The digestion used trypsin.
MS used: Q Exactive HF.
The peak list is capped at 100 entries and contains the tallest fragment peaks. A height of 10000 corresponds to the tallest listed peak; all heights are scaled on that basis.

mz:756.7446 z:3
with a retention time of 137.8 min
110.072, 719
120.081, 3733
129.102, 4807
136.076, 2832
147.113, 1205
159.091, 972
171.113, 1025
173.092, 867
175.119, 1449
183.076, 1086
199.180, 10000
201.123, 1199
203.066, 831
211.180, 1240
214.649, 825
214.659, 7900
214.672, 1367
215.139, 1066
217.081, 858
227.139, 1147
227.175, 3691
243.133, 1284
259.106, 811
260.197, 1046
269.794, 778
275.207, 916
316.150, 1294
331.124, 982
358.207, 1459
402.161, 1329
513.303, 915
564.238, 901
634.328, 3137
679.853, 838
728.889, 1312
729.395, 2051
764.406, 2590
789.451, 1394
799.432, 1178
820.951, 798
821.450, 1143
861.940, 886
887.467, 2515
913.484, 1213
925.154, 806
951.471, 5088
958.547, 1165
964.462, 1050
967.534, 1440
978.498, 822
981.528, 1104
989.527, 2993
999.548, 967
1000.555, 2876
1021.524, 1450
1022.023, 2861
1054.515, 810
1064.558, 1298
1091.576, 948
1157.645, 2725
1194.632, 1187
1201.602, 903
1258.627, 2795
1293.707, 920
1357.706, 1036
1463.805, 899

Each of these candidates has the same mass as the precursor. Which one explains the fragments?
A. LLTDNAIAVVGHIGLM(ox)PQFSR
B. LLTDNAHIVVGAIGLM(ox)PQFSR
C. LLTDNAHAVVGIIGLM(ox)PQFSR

Choice A, LLTDNAIAVVGHIGLM(ox)PQFSR. Matched b and y ion counts: 13 for A, 8 for B and 9 for C.

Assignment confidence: firm, 99%
Peak identities: 175.119 = y1; 634.328 = y5; 951.471 = y8; 1064.558 = y9; 1201.602 = y10; 1258.627 = y11; 1357.706 = y12; 728.889 = y13 2+; 764.406 = y14 2+; 820.951 = y15 2+; 913.484 = y17 2+; 1021.524 = y19 2+; 227.175 = b2; 887.467 = y8-CH4SO; 1000.555 = y9-CH4SO; 1194.632 = y11-CH4SO; 1293.707 = y12-CH4SO; 1463.805 = y14-CH4SO; 989.527 = y19-CH4SO 2+; 199.180 = a2; 331.124 = TDN internal; 402.161 = TDNA internal; 110.072 = immonium H; 120.081 = immonium F; 729.395 = y13 2+ M+1; 821.450 = y15 2+ M+1; 1022.023 = y19 2+ M+1